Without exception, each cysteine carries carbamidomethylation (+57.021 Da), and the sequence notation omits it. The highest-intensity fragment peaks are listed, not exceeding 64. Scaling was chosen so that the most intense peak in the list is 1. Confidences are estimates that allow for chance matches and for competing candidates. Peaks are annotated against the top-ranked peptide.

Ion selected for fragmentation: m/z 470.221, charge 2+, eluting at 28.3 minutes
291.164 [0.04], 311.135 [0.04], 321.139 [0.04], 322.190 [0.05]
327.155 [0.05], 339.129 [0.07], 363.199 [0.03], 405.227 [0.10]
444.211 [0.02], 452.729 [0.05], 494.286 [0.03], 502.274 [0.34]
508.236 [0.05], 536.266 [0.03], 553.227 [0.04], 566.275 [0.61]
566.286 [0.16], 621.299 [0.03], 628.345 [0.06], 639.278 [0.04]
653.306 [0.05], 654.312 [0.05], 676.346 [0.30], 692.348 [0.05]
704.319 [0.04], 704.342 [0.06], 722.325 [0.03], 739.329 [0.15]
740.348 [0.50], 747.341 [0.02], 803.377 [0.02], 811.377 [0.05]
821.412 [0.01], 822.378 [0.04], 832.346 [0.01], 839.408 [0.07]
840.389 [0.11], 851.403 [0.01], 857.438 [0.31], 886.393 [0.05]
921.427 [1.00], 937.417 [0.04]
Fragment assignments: y2 322.190; y4 566.275; y5 653.306; y5 2+ 327.155; y6 740.348; y7 811.377; y3-CH4SO 405.227; y4-CH4SO 502.274; y6-CH4SO 676.346; y6-H2O 722.325
Putative peptide: QASSPM(ox)FR (firm)
Chemical formula: C39H62N12O13S | Theoretical neutral mass: 938.4280 Da | Share of listed intensity explained: 43%

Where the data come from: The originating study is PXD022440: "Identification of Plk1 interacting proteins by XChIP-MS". Derived from Xenopus laevis. Sample conditions: material: chromatin immunoprecipitate from sperm nuclei replicated in egg extract; extract: formaldehyde cross-linked chromatin immunoprecipitation, in-gel tryptic digest. Cleaved with trypsin. Measurements were performed with TripleTOF 4600 as the instrument.